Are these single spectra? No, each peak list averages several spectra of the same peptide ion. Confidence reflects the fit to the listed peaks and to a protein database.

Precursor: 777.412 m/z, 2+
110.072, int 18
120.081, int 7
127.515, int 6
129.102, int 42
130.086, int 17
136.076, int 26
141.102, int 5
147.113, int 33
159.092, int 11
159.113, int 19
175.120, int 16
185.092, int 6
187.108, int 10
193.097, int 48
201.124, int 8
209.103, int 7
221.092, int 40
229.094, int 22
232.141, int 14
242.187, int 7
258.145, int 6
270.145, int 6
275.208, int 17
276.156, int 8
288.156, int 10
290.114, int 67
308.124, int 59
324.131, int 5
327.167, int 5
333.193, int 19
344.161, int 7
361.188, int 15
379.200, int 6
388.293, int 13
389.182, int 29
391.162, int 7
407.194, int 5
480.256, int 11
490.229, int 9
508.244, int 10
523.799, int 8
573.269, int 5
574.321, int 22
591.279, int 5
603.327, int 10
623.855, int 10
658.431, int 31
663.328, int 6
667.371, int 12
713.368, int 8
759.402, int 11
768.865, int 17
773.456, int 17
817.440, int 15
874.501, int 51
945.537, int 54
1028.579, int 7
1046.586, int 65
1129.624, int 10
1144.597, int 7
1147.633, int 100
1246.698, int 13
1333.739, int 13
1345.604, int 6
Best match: GYSVTTATDGNVLKK
Match probability: 99%
Calculated monoisotopic mass: 1552.8097 Da | Matched intensity: 76%
Explained peaks:
1147.63 y11
290.11 b3-H2O
1046.59 y10
308.12 b3
945.54 y9
874.50 y8
193.10 a2
129.10 y1-H2O
221.09 b2
147.11 y1
658.43 y6
389.18 b4-H2O
136.08 imm. Y
574.32 y11^2
159.11 int(SV-CO)
773.46 y7
275.21 y2
130.09 y1-NH3
1333.74 y13
388.29 y3
1246.70 y12
667.37 y13^2
623.86 y12^2
187.11 int(SV)
508.24 b5
1129.62 y11-H2O
288.16 int(SVT)
490.23 b5-H2O
523.80 y10^2
201.12 int(VT)
242.19 int(LK)
1028.58 y10-H2O
379.20 a4
270.15 int(SVT-H2O)
407.19 b4
591.28 b6-H2O

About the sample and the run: The specimen is from Escherichia coli. Fragmentation = HCD.